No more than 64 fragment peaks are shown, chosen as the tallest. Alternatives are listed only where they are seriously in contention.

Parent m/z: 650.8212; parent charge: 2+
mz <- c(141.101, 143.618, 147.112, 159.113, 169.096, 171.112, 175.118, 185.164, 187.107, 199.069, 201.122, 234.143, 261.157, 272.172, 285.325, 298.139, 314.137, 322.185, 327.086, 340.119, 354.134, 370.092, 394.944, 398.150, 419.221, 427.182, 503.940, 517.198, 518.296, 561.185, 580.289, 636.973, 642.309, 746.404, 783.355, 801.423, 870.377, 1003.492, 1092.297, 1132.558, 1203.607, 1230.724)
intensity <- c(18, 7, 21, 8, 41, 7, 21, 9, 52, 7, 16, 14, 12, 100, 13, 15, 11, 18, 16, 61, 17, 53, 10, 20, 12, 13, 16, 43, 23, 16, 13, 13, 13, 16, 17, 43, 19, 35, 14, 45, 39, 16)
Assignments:
147.112  y1
234.143  y2
419.221  y4
518.296  y5
746.404  y7
1003.492  y9
1132.558  y10
1203.607  y11
169.096  b2
298.139  b3
427.182  b4
783.355  b7
141.101  a2
642.309  prec-NH3²⁺
Peptide: PAEEQLDVGQSK, 99%
Modifications: none; Formula: C54H89N15O22; Mass error: -2.2 ppm; Explained intensity: 33%; Bond coverage: 9 of 11; Protein match: Centromere protein C (CENPC, Q03188); Taxon: Homo sapiens; Neutral mass: 1299.628 Da; Order taken from the database: L6-D7, G9-Q10

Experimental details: Sampled organism(s): Homo sapiens. Conditions of this sample: strain: HCT116; material: cells; treatment: doxorubicin and biotin; dose: doxorubicin 1 µM; biotin 50 µM; time: 24 h; medium: McCoy's 5A with dialyzed FBS; extract: streptavidin enrichment of biotinylated proteins. Proteins were cut into peptides with trypsin. Instrument of acquisition: Q Exactive. These are deconvoluted peaks, so an ion of higher charge, the precursor included, can appear at its 1+ m/z.